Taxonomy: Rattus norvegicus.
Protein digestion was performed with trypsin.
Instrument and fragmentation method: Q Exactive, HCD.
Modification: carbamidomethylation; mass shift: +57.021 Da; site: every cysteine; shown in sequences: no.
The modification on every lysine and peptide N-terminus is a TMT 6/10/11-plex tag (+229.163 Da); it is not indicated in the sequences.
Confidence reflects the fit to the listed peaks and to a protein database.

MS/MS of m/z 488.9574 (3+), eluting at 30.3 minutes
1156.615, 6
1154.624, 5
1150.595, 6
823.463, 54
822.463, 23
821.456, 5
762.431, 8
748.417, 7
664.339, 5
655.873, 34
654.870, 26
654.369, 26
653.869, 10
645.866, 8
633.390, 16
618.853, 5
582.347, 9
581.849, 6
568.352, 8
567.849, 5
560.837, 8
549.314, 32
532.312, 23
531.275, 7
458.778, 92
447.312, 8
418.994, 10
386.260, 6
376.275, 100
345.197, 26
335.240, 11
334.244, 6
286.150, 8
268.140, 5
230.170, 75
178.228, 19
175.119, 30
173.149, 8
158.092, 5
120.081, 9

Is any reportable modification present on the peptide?
No, none.

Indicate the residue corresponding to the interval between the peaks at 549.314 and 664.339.
Between the peaks lies a gap of 115.025, matching aspartate (D), for which the residue mass is 115.027.

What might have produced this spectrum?
DKVDFVQR
Estimated probability: 99%

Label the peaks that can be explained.
  120.081 imm(F)
  158.092 y1-NH3+
  175.119 y1+
  230.170 intact tag
  286.150 y2-NH3+
  345.197 b1+
  458.778 b4++
  532.312 b5++
  549.314 y4+
  560.837 y7++
  581.849 b6++
  664.339 y5+

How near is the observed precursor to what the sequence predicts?
That is an error of +0.1 ppm, since the calculated m/z is 488.9573.

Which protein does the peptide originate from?
Inhibitor of carbonic anhydrase (Inhca, A0ABK0LXQ3), residues 722 to 729 (other genes whose proteins hold it: 1).